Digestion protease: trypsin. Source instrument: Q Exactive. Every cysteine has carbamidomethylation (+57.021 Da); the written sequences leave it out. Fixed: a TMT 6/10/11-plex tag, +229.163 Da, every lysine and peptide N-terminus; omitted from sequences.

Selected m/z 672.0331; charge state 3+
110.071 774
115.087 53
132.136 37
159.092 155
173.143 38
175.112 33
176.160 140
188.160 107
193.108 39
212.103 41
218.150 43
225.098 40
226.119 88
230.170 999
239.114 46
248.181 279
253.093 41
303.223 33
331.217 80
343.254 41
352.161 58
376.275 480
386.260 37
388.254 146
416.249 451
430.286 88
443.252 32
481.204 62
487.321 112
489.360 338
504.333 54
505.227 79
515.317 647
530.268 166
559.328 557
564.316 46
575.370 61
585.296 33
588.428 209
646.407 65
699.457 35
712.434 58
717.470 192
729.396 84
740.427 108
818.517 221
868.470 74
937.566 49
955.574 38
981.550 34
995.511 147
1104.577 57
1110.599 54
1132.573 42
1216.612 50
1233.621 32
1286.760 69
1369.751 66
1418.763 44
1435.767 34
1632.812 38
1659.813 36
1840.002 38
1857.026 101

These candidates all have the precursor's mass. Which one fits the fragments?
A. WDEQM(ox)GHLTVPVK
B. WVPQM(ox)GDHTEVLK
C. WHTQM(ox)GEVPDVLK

Pick B, WVPQM(ox)GDHTEVLK. b and y ion matches: 2 for A, 10 for B and 4 for C.

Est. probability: 0.99
Marked peaks: 110.071: imm H | 159.092: imm W | 225.098: internal DH-CO | 226.119: internal PQ | 230.170: whole tag | 239.114: internal HT | 253.093: internal DH | 376.275: y1 | 388.254: a1 | 416.249: b1 | 443.252: internal TEVL | 487.321: a2 | 489.360: y2 | 515.317: b2 | 564.316: y8^2 | 588.428: y3 | 699.457: y4-H2O | 712.434: a4 | 717.470: y4 | 740.427: b4 | 818.517: y5 | 937.566: y6-H2O | 955.574: y6 | 995.511: b7-CH4SO | 1110.599: y8-NH3 | 1132.573: b8-CH4SO | 1233.621: b9-CH4SO | 1435.767: y11-CH4SO